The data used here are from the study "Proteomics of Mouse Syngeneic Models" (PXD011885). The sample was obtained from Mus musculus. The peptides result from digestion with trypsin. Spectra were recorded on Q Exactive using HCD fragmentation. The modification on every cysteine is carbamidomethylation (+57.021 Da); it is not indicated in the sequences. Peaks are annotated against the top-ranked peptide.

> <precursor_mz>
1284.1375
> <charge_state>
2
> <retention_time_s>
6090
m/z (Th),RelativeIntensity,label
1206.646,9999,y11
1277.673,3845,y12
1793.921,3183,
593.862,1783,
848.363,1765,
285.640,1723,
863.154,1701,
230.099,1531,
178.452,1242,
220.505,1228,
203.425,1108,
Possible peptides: {"EEVTMNAPMTSVAPPPSVLSQEPR": "60%"}
Observed mass: 2566.260 Da